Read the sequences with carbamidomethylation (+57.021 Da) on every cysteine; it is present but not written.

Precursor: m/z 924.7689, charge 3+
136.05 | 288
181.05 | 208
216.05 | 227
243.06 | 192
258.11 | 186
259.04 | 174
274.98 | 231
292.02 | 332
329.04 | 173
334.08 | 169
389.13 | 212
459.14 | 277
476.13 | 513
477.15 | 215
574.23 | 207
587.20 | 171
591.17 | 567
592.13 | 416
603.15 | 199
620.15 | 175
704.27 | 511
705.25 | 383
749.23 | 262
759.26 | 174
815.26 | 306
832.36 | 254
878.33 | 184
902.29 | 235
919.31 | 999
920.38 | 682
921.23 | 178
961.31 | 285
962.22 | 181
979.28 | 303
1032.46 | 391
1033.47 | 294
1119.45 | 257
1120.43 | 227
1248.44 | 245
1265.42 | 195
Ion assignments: 136.05 -> immonium Y, 258.11 -> y2-NH3, 274.98 -> y2 or b2-NH3, 292.02 -> b2, 389.13 -> y3, 459.14 -> y4-NH3, 476.13 -> y4, 477.15 -> y4 iso1, 574.23 -> y5-NH3, 591.17 -> y5, 603.15 -> b5-NH3, 620.15 -> b5, 704.27 -> y6, 749.23 -> b6, 815.26 -> y7-NH3, 832.36 -> y7, 878.33 -> b7, 902.29 -> y8-NH3, 919.31 -> y8, 920.38 -> y8 iso1, 961.31 -> b8-H2O, 962.22 -> b8-H2O iso1, 979.28 -> b8, 1032.46 -> y9, 1033.47 -> y9 iso1, 1119.45 -> y10, 1120.43 -> y10 iso1, 1248.44 -> y11, 1265.42 -> b11-NH3
Interpretation: YQSQLEETMATLEESLSQLDSNQK, 99%
Calculated mass: 2771.2807 Da
Error: +1.5 ppm
Matched intensity: 79%
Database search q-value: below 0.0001
Source protein: Chromosome segregation ATPase-like protein (Tery_1496, Q115P1)
Residues the ladder does not order: Y1-Q2, S3-L5, M9-E13, N22-K24

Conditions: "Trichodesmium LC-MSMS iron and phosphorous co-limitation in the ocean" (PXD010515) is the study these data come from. The sample comes from Trichodesmium erythraeum IMS101. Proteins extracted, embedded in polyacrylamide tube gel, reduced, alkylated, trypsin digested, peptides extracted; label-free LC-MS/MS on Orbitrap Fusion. enzyme=trypsin. Instrument = Orbitrap Fusion. Fragment m/z values are accurate only to about 0.5.